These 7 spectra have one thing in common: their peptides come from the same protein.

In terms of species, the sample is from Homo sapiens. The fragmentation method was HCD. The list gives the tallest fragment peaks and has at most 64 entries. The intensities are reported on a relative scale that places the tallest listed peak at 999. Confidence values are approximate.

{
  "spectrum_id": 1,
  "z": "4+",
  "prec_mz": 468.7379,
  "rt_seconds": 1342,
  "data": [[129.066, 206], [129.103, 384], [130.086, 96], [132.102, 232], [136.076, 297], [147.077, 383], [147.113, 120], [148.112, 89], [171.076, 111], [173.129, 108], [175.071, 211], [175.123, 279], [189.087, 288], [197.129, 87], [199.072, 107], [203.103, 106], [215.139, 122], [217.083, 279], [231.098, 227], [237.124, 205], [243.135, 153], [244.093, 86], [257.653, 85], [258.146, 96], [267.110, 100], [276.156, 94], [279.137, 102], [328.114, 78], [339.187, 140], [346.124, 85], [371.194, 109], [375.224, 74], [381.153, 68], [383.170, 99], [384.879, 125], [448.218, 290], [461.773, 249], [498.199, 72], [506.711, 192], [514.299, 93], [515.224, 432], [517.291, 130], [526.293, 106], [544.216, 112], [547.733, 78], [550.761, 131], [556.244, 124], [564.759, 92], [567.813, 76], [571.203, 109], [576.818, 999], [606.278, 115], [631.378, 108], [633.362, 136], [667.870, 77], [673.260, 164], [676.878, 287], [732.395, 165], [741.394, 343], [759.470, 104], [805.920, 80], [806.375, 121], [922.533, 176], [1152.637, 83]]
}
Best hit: SSSEESITEYKQKVEK (confidence 0.99)
Fragment ions: 576.818: y9^2, 129.103: y1-H2O, 147.077: a2, 741.394: y12^2, 136.076: immonium Y, 189.087: int(SE-CO), 676.878: y11^2, 217.083: int(SE), 461.773: y7^2, 231.098: int(TE), 175.071: b2, 922.533: y7, 732.395: y12-H2O^2, 633.362: y10^2, 517.291: y8-H2O^2, 384.879: y9^3, 215.139: int(IT), 147.113: y1, 631.378: y5, 199.072: int(SE-H2O), 203.103: int(TE-CO), 526.293: y8^2, 759.470: y6, 258.146: y2-H2O, 130.086: y1-NH3, 276.156: y2, 197.129: int(IT-H2O), 244.093: b3-H2O, 346.124: int(SEE), 1152.637: y9, 805.920: y13^2, 328.114: int(SEE-H2O), 667.870: y11-H2O^2, 567.813: y9-H2O^2, 375.224: y3

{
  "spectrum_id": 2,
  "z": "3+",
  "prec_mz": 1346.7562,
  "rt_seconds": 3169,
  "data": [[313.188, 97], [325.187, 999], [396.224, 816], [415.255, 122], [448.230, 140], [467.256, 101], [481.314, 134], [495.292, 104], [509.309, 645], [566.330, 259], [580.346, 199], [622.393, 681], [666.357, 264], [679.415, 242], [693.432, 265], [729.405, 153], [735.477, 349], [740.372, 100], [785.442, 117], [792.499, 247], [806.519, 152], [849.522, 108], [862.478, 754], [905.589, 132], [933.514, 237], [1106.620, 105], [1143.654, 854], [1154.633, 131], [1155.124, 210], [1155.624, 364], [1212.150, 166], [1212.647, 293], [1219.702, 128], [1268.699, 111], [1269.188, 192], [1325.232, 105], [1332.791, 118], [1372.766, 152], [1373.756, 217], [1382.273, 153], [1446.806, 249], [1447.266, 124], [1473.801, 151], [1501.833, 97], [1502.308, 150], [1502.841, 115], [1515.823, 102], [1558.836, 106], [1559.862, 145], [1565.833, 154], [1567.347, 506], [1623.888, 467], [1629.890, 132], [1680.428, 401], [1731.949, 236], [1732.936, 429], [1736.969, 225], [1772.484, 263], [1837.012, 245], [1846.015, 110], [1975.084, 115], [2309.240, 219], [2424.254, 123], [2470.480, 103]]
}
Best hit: AVPVQALLLNQELLLNPTHQIYPVTQ(deam)PLAPVHNPISV (confidence 0.95)
Fragment ions: 325.187: int(PVQ), 1143.654: y11, 396.224: int(PVQA), 862.478: y8, 622.393: int(PVQALL), 509.309: int(PVQAL), 1567.347: y28^2, 1623.888: y29^2, 1732.936: y16, 1680.428: y30^2, 1155.624: y21^2 M+1, 1212.647: y22^2 M+1, 666.357: y6, 1772.484: y32^2, 566.330: b6, 792.499: b8, 679.415: b7, 933.514: y9, 1736.969: y31^2, 2309.240: y21, 1373.756: y13, 1155.124: y21^2, 1212.150: y22^2, 1372.766: b13-NH3, 448.230: int(PVHN), 905.589: b9, 415.255: y4, 785.442: y15^2, 1975.084: y36-H2O^2, 1268.699: y23^2, 1846.015: y17, 1558.836: y28-NH3^2, 1325.232: y24^2, 495.292: b5, 467.256: y9^2, 740.372: int(PTHQIY), 1501.833: y27-NH3^2, 313.188: int(QAL)

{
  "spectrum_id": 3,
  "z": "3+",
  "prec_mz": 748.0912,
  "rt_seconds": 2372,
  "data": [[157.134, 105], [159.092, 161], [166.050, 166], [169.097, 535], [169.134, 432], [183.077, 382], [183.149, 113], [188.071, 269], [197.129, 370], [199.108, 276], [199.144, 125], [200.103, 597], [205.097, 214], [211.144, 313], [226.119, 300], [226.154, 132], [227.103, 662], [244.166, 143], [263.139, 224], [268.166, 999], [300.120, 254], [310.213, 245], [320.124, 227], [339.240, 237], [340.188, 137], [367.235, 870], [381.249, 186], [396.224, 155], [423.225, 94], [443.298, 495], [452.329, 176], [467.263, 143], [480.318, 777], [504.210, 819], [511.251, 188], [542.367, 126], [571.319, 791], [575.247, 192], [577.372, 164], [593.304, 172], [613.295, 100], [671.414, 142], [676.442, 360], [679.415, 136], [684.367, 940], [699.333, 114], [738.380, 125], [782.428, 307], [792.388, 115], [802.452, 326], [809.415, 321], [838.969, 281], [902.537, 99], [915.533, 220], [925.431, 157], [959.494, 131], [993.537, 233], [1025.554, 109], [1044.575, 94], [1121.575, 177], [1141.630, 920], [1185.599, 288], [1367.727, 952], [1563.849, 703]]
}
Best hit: AQPAVVLPVPQ(deam)PEIMEVPKAK (confidence 0.99)
Fragment ions: 268.166: int(PAV), 1367.727: y12, 684.367: y12^2, 1141.630: y10, 367.235: int(PAVV), 571.319: y10^2, 480.318: int(PAVVL), 1563.849: y14, 200.103: b2, 443.298: y4, 183.077: b2-NH3, 802.452: y7, 782.428: y14^2, 838.969: y15^2, 310.213: int(VLP), 915.533: y8, 577.372: int(PAVVLP), 396.224: int(QPAV), 467.263: b5, 671.414: y6, 340.188: int(PEI), 679.415: b7, 542.367: y5, 423.225: int(PVPQ(deam)), 1044.575: y9

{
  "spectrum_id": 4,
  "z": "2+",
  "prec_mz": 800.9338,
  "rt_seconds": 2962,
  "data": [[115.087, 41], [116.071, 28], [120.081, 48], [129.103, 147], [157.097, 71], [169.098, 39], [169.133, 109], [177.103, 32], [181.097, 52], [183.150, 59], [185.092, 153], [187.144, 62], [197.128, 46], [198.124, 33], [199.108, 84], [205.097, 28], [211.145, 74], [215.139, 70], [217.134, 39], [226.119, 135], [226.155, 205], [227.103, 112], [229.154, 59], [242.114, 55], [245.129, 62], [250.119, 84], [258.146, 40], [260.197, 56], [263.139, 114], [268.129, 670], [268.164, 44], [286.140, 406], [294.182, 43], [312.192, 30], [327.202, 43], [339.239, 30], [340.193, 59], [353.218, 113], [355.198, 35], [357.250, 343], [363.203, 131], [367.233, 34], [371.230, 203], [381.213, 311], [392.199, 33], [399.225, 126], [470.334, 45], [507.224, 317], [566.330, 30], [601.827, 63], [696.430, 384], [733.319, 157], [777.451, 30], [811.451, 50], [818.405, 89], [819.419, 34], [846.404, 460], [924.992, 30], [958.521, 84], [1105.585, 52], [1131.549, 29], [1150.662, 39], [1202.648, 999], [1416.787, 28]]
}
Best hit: SPTIPFFDPQ(deam)IPKL (confidence 0.99)
Fragment ions: 1202.648: y10, 268.129: b3-H2O, 286.140: b3, 696.430: y6, 357.250: y3, 507.224: int(PFFD), 381.213: b4-H2O, 226.155: int(PK), 371.230: a4, 733.319: int(PFFDPQ(deam)), 185.092: b2, 399.225: b4, 227.103: int(PQ(deam)), 199.108: int(PT), 958.521: y8, 211.145: int(IP), 157.097: a2, 215.139: int(TI), 601.827: y10^2, 187.144: int(TI-CO), 245.129: int(PF), 183.150: int(IP-CO), 260.197: y2, 181.097: int(PT-H2O), 1105.585: y9, 811.451: y7, 120.081: immonium F, 197.128: int(TI-H2O), 470.334: y4, 294.182: int(PTI-H2O), 258.146: a3, 217.134: int(PF-CO), 392.199: int(PFF), 312.192: int(PTI), 339.239: y3-H2O, 1416.787: y12

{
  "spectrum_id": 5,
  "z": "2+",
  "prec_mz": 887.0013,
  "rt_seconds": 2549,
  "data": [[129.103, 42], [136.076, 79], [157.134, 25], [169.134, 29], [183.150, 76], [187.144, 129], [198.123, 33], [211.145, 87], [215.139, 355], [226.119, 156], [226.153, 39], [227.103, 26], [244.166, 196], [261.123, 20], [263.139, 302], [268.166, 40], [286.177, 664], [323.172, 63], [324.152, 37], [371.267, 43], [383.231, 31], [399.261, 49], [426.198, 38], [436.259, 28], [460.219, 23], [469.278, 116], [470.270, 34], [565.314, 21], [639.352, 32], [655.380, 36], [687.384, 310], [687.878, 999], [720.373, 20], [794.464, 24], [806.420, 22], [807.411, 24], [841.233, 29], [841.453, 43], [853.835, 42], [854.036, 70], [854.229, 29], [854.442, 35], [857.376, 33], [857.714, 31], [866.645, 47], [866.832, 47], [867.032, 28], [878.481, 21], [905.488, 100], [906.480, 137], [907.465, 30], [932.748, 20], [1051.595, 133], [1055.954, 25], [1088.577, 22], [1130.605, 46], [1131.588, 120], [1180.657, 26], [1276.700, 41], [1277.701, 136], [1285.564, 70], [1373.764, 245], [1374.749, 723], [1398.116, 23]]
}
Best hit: TLALPPQ(deam)PLWSVPQPK (confidence 0.99)
Fragment ions: 687.878: y12^2, 1374.749: y12, 286.177: b3, 215.139: b2, 244.166: y2, 226.119: int(PQ), 1277.701: y11, 1051.595: y9, 187.144: a2, 469.278: y4, 211.145: int(LP), 183.150: int(LP-CO), 323.172: int(PQP), 399.261: b4, 371.267: a4, 841.453: y7, 129.103: y1-H2O, 268.166: b3-H2O, 655.380: y6, 198.123: int(PQ-CO), 639.352: y11^2, 227.103: int(PQ(deam)), 878.481: p-NH3^2, 720.373: int(PPQ(deam)PLW)

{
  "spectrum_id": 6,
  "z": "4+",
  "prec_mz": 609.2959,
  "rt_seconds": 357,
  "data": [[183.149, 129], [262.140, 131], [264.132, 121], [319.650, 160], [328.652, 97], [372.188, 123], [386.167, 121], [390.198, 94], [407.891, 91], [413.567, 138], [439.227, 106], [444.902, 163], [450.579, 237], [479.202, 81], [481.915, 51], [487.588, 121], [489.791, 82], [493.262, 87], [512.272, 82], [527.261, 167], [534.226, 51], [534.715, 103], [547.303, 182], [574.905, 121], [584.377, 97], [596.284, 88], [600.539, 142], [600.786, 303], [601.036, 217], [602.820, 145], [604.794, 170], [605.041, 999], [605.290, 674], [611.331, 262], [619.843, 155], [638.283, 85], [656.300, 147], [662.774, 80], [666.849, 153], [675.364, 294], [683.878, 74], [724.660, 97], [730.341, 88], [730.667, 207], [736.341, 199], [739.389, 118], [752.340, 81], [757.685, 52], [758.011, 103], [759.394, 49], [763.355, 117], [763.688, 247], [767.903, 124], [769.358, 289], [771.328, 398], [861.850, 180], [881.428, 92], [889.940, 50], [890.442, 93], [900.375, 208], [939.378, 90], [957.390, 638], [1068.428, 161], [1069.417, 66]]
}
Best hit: KVEKVKHEDQQQGEDEHQDK (confidence 0.99)
Fragment ions: 605.041: p-NH3^4, 605.290: p-NH3^4 M+1, 957.390: y8, 771.328: y6, 675.364: b11^2, 769.358: y19^3, 611.331: b10^2, 763.688: b19^3 M+1, 450.579: b11^3, 900.375: y7, 736.341: y18^3, 547.303: b9^2, 861.850: y14^2, 604.794: p-H2O^4, 527.261: y4, 1068.428: y9-NH3, 319.650: y5-H2O^2, 666.849: b11-NH3^2, 656.300: y5, 602.820: b10-NH3^2, 262.140: y2, 767.903: b13^2, 372.188: y3-H2O, 574.905: y14^3, 386.167: y6^2, 264.132: y4^2, 739.389: b12^2, 763.355: b19^3, 534.715: y9-NH3^2, 584.377: b5, 328.652: y5^2, 390.198: y3, 890.442: b15^2 M+1, 881.428: b15-NH3^2, 407.891: b10^3, 939.378: y8-H2O, 493.262: b12^3, 638.283: y5-H2O, 512.272: b13^3, 489.791: b8^2, 479.202: y8^2, 662.774: y11-NH3^2, 534.226: y9-H2O^2, 889.940: b15^2, 759.394: b13-NH3^2

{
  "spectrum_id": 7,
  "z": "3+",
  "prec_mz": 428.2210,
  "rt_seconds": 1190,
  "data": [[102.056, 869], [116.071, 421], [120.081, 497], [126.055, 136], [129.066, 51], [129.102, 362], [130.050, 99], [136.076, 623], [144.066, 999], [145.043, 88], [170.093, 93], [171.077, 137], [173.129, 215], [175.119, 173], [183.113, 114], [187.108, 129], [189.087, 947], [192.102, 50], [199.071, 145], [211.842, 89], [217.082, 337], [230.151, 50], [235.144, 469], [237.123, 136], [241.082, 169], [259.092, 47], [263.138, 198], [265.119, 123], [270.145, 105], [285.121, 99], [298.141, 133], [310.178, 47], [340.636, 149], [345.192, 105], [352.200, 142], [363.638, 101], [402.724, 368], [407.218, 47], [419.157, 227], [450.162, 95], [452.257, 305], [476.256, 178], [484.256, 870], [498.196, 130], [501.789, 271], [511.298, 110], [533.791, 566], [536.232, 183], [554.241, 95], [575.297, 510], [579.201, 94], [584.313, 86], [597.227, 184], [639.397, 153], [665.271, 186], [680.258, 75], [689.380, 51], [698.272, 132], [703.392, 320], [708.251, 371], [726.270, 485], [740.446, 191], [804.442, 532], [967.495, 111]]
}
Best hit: DTVYTKGRVM(ox)P (confidence 0.99)
Fragment ions: 189.087: a2, 484.256: y8^2, 136.076: immonium Y, 533.791: y9^2, 804.442: y7, 575.297: y5, 116.071: y1, 402.724: y7^2, 217.082: b2, 703.392: y6, 452.257: y8-CH4SO^2, 501.789: y9-CH4SO^2, 740.446: y7-CH4SO, 639.397: y6-CH4SO, 199.071: b2-H2O, 352.200: y6^2, 298.141: b3-H2O, 967.495: y8, 511.298: y5-CH4SO, 584.313: y10^2

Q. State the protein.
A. Beta-casein (CSN2, P05814).

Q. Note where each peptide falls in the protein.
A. SSSEESITEYKQKVEK (23-38), KVEKVKHEDQQQGEDEHQDK (35-54), AQPAVVLPVPQPEIMEVPKAK (85-105), DTVYTKGRVMP (106-116), SPTIPFFDPQIPKL (120-133), TLALPPQPLWSVPQPK (160-175), AVPVQALLLNQELLLNPTHQIYPVTQPLAPVHNPISV (190-226).

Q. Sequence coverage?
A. 131 of 226 residues (58%).